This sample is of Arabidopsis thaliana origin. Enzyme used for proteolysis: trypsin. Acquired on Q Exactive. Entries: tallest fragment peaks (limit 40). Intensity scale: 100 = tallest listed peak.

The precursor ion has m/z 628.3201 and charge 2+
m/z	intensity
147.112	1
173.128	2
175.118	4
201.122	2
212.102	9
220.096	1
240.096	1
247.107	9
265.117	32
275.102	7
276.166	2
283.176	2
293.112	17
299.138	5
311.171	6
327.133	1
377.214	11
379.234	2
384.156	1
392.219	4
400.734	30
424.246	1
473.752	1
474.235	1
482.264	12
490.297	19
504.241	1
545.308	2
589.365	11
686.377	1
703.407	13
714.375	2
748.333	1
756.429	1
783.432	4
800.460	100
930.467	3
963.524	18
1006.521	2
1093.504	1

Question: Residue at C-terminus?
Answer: R = arginine.

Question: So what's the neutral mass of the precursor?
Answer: Evaluating 2 × (m/z − 1.00728) gives 1254.626 Da.

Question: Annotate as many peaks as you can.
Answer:
y1 +R 175.118
y2 +T 276.166
y3 +T 377.214
y4 +I 490.297
y5 +V 589.365
y6 +N 703.407
y7 +P 800.460
y7++ 400.734
y8 +Y 963.524
y8++ 482.264
b2 +EY 293.112
y6-NH3 686.377
y7-NH3 783.432
y7-NH3++ 392.219
y8-NH3++ 473.752
b2-H2O 275.102
b6-H2O 748.333
a2 265.117
PN internal 212.102
YY-CO internal 299.138
PNV internal 311.171
YY internal 327.133
YPNV internal 474.235

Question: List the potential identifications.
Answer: EYYPNVITTR
Assignment confidence: almost certain, 99%

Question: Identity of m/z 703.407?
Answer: m/z 703.407 corresponds to y6, i.e. the last 6 residues (NVITTR), charge 1+.

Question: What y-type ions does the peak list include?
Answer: y1, y2, y3, y4, y5, y6, y7 and y8.

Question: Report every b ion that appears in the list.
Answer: b2.